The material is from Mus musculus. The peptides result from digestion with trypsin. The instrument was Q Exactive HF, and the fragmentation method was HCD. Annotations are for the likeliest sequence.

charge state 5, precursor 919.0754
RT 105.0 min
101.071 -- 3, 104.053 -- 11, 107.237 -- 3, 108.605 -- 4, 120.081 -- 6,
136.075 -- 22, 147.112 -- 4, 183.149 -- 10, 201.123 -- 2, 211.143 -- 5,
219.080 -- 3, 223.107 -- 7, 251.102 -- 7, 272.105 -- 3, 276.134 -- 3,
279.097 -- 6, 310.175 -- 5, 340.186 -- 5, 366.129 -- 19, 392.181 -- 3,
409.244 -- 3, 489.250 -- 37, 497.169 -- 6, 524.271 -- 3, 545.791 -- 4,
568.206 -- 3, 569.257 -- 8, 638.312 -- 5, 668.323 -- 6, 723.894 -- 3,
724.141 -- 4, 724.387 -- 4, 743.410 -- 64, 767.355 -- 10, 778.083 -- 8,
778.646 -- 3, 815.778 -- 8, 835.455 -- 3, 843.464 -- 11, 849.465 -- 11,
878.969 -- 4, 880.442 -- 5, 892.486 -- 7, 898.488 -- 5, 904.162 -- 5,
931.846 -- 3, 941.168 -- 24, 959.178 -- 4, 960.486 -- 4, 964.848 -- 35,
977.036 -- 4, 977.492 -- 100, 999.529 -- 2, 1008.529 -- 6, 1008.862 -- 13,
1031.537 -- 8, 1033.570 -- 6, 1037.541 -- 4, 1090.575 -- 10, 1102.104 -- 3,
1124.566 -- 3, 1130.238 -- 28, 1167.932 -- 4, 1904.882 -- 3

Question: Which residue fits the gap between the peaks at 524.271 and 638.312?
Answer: The gap equals 114.041 and corresponds to asparagine (N), which has a residue mass of 114.043.

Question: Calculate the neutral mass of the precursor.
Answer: With 1.00728 as the proton mass, (m/z − 1.00728) × 5 = 4590.341 Da.

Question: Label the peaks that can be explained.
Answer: imm. Q at 101.071; imm. M at 104.053; imm. F at 120.081; imm. Y at 136.075; y1+ at 147.112; int. LP-CO at 183.149; int. LP at 211.143; int. MS at 219.080; int. SY-CO at 223.107; int. SY at 251.102; int. FQ at 276.134; int. YD at 279.097; y2+ at 310.175; int. PIE at 340.186; int. SYD at 366.129; int. YDL at 392.181; y3+ at 409.244; y8++ at 489.250; int. MSYD at 497.169; y4+ at 524.271; y9++ at 545.791; int. PIEND at 569.257; y5+ at 638.312; int. PIENDV at 668.323; b13++ at 743.410; y6+ at 767.355; b21+++ at 778.083; b22+++ at 815.778; b15++ at 835.455; b23+++ at 849.465; b16++ at 878.969; y7+ at 880.442; b24+++ at 898.488; b25+++ at 941.168; b26+++ at 964.848; b18++ at 977.036; y8+ at 977.492; b27+++ at 1008.529; b27+++ iso1 at 1008.862; b19++ at 1033.570; b28+++ at 1037.541; y9+ at 1090.575; b20++ at 1102.104; b30+++ at 1130.238; b31+++ at 1167.932

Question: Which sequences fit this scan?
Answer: ARSQLLILDRGFDPSSPVLHELTFQAMSYDLLPIENDVYK
Posterior probability: 0.99
Lower-ranked matches: nothing close